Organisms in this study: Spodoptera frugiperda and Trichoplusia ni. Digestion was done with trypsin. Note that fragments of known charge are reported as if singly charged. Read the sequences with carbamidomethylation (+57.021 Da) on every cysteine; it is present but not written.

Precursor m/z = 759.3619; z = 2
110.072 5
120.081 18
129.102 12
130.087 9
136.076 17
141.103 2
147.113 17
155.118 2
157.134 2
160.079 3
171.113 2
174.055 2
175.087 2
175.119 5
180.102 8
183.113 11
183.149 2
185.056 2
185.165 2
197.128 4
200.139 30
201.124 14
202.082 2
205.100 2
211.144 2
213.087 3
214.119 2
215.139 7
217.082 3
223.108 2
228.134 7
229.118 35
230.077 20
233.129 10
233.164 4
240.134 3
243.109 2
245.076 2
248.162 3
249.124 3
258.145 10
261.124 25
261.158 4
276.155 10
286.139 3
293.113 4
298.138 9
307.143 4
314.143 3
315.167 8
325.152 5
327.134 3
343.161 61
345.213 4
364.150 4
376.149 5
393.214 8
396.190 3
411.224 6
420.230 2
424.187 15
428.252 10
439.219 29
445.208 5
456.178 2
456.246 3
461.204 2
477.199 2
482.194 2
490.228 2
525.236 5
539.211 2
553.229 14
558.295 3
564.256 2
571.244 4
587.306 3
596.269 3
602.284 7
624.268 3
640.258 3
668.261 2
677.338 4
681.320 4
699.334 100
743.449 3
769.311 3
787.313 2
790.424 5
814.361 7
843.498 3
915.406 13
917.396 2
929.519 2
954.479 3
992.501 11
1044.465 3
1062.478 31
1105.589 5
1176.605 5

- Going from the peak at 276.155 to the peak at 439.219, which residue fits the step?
  That is a gap of 163.064, so it matches tyrosine (Y) (residue mass 163.063).

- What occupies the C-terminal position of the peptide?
  K (lysine).

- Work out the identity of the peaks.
  147.113 -> y1, 276.155 -> y2, 439.219 -> y3, 602.284 -> y4, 699.334 -> y5, 814.361 -> y6, 915.406 -> y7, 1062.478 -> y8, 229.118 -> b2, 343.161 -> b3, 456.246 -> b4, 129.102 -> y1-H2O, 130.087 -> y1-NH3, 258.145 -> y2-H2O, 681.320 -> y5-H2O, 1044.465 -> y8-H2O, 325.152 -> b3-H2O, 201.124 -> a2, 315.167 -> a3, 428.252 -> a4, 200.139 -> int. NI-CO, 202.082 -> int. DN-CO, 213.087 -> int. DP, 217.082 -> int. TD, 228.134 -> int. NI, 230.077 -> int. DN, 233.129 -> int. PY-CO, 233.164 -> int. IF-CO, 249.124 -> int. FT, 261.124 -> int. PY, 261.158 -> int. IF, 293.113 -> int. YE, 327.134 -> int. YY, 364.150 -> int. FTD, 376.149 -> int. DPY, 424.187 -> int. PYY, 456.178 -> int. YYE, 461.204 -> int. FTDP, 477.199 -> int. TDPY, 490.228 -> int. DNIF, 539.211 -> int. DPYY, 553.229 -> int. PYYE, 120.081 -> imm F, 136.076 -> imm Y

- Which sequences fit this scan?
  IDNIFTDPYYEK (99%)

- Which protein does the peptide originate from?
  Uncharacterized protein LOC118277789 isoform X1 (LOC118277789, A0A9R0DZV5, Spodoptera frugiperda), residues 1624 to 1635; the same sequence is also encoded elsewhere (other genes: 3).

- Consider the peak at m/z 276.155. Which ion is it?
  Peak m/z 276.155 -> y2: the last 2 residues (EK), charge 1+.